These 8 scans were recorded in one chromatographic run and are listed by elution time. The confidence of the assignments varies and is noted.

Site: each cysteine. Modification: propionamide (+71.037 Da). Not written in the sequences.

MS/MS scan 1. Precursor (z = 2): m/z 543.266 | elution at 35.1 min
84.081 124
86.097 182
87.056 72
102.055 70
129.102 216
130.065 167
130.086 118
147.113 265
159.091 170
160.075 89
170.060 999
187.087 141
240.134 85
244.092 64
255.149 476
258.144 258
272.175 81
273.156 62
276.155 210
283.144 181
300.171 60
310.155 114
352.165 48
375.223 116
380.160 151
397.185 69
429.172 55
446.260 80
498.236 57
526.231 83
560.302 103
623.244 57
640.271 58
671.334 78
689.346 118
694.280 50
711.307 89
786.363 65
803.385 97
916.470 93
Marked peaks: 272.175 -> y2, 689.346 -> y5, 803.385 -> y7, 283.144 -> b3, 397.185 -> b5, 671.334 -> y5-H2O, 786.363 -> y7-NH3, 380.160 -> b5-NH3, 255.149 -> a3
Likeliest peptide: QPGGGSCRPR - 0.55; SGYFALGNEK - 0.20
Another sequence also explains some of the peaks.

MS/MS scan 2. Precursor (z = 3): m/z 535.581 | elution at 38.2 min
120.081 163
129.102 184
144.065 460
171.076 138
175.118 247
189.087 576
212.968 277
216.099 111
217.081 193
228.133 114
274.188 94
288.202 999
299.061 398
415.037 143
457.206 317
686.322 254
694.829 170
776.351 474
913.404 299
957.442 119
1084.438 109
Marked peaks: 175.118 -> y1, 288.202 -> y2, 776.351 -> y7, 913.404 -> y8, 457.206 -> y8²⁺, 694.829 -> y12²⁺, 217.081 -> b2, 686.322 -> y12-NH3²⁺, 189.087 -> a2, 216.099 -> int. TN, 120.081 -> Imm-F
Likeliest peptide: DTNTFIHGNSDDIR - 0.90
Monoisotopic mass: 1603.7227 Da

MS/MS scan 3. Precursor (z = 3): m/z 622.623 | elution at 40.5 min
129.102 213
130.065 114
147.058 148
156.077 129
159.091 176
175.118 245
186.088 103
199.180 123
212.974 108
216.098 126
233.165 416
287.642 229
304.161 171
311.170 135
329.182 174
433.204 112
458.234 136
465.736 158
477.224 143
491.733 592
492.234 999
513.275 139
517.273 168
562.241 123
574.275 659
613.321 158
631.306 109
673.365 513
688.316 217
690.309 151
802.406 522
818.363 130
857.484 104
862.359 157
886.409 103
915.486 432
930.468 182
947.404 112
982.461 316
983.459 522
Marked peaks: 175.118 -> y1, 477.224 -> y4, 574.275 -> y5, 287.642 -> y5²⁺, 688.316 -> y6, 862.359 -> y7, 631.306 -> b6-H2O
Likeliest peptide: SPYTVTVGQACNPGACR - 0.90
Monoisotopic mass: 1864.8560 Da
Likely also present: LSQLEGVNVER (2+), giving 304.161 -> y2, 329.182 -> b3, 517.273 -> y4, 673.365 -> y6, 802.406 -> y7, 915.486 -> y8

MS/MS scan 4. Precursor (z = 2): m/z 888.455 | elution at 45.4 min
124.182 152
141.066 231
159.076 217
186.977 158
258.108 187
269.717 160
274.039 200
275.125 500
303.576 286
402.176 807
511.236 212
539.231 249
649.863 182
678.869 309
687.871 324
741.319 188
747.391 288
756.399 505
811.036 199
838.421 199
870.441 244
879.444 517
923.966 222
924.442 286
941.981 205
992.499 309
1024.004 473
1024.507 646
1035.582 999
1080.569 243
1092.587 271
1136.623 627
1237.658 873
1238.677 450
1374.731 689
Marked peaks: 1035.582 -> y9, 1136.623 -> y10, 1237.658 -> y11, 1374.731 -> y12, 687.871 -> y12²⁺, 756.399 -> y13²⁺, 402.176 -> b3, 539.231 -> b4, 741.319 -> b6, 678.869 -> y12-H2O²⁺, 747.391 -> y13-H2O²⁺, 511.236 -> a4, 879.444 -> parent-H2O²⁺, 275.125 -> int. HH
Likeliest peptide: TYHHTTPVTSLYSLR - 0.90
Monoisotopic mass: 1774.9002 Da

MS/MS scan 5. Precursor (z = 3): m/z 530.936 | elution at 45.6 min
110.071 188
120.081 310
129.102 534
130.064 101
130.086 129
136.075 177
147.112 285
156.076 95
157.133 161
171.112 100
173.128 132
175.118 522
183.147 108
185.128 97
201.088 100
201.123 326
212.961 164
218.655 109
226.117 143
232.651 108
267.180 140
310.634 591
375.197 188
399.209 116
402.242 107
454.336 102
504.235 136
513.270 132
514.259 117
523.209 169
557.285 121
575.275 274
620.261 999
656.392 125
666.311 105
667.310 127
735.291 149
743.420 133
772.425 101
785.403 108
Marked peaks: 175.118 -> y1, 523.209 -> y3, 620.261 -> y4, 310.634 -> y4²⁺, 735.291 -> y5, 454.336 -> b4, 656.392 -> b6, 743.420 -> b7
Likeliest peptide: KVLISDSLDPCCR - 0.99
Monoisotopic mass: 1589.7905 Da

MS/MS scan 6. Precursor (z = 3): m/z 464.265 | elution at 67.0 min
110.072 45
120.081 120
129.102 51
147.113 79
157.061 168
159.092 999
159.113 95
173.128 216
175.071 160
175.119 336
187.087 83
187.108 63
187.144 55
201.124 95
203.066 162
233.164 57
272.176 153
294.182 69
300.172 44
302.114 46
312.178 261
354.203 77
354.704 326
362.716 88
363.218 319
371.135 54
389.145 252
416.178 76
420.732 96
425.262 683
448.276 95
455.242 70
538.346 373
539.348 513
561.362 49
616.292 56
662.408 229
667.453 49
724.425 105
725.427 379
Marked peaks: 147.113 -> y1, 448.276 -> y4, 561.362 -> y5, 662.408 -> y6, 201.124 -> b2, 616.292 -> b6, 129.102 -> y1-H2O, 272.176 -> y5-H2O²⁺, 173.128 -> a2
Likeliest peptide: SLSVNDITLSTLK - 0.90
Monoisotopic mass: 1389.7715 Da

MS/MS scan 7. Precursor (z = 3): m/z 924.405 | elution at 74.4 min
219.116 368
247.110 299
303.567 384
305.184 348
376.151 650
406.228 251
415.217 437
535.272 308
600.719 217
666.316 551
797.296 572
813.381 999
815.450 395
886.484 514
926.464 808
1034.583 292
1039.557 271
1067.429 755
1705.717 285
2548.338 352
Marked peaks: 305.184 -> y3, 406.228 -> y4, 535.272 -> y5, 666.316 -> y6, 813.381 -> y7, 926.464 -> y8, 1039.557 -> y9, 247.110 -> b2, 376.151 -> b3, 797.296 -> b6, 1067.429 -> b9, 219.116 -> a2
Likeliest peptide: M(ox)VEYEEAQAYADDNSLLFMETSAK - 0.90
Monoisotopic mass: 2770.1990 Da

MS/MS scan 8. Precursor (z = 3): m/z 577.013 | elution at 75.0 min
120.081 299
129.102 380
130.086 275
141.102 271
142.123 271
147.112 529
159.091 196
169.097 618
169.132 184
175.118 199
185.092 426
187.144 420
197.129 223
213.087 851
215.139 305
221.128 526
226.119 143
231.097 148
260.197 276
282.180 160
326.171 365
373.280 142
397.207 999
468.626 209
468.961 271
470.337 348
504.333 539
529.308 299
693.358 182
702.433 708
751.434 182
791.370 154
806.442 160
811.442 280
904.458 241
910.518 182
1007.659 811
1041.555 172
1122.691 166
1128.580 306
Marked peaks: 147.112 -> y1, 260.197 -> y2, 373.280 -> y3, 187.144 -> y3²⁺, 470.337 -> y4, 1007.659 -> y9, 504.333 -> y9²⁺, 1122.691 -> y10, 702.433 -> y13²⁺, 468.626 -> y13³⁺, 213.087 -> b2, 326.171 -> b3, 129.102 -> y1-H2O, 130.086 -> y1-NH3, 185.092 -> a2, 141.102 -> int. PA-CO, 169.097 -> int. PA, 226.119 -> int. PQ, 282.180 -> int. LPA, 397.207 -> int. PALD, 468.961 -> y13³⁺+i
Likeliest peptide: DPLPALDPQAIKPILK - 0.99
Monoisotopic mass: 1728.0186 Da
Likely also present: LTESGLSMVDWHLIK (3+), giving 215.139 -> b2, 811.442 -> y6, 910.518 -> y7, 1041.555 -> y8, 1128.580 -> y9

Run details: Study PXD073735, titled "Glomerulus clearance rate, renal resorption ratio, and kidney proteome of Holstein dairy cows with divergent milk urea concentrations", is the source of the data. Sampled organism(s): Bos taurus. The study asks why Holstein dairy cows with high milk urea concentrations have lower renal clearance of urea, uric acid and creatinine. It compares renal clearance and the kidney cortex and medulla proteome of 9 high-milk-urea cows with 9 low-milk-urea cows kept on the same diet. For digestion, trypsin was used. The spectra were recorded on Q Exactive HF.